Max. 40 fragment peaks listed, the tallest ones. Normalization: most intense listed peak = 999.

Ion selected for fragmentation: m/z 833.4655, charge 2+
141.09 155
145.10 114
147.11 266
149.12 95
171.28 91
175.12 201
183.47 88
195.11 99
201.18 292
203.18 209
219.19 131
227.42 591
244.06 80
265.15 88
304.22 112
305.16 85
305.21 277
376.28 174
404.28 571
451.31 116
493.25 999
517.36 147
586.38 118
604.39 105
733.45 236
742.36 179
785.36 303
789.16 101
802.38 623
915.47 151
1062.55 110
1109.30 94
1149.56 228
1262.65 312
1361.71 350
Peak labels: 175.12 [y1 +R], 493.25 [y4 +GNF], 802.38 [y7 +PPD], 915.47 [y8 +I], 1062.55 [y9 +F], 1149.56 [y10 +S], 1262.65 [y11 +L], 404.28 [b1 +[iTRAQ8plex]-V], 517.36 [b2 +L], 604.39 [b3 +S], 305.16 [y2-NH3], 785.36 [y7-NH3], 586.38 [b3-H2O], 733.45 [b4-H2O], 376.28 [a1], 195.11 [internal PP], 305.21 [cleaved tag]
Rank 1: [iTRAQ8plex]-VLSFIPPDGNFR
Probability: 0.99
Molecular formula: C71[13C]7H120N19[15N]O20; Share of listed intensity explained: 60%; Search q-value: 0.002; Residues whose order the peaks leave open: P6-D8, G9-F11

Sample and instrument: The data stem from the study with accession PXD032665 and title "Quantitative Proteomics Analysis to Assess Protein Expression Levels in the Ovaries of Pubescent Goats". Biological source: Capra hircus. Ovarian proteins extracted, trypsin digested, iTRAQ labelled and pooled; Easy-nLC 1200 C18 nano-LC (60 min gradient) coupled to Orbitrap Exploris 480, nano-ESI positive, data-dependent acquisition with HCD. Sample conditions: strain: Anhui white goat; material: ovary; itraq mix: prepubertal and pubertal ovaries. Proteolysis: trypsin.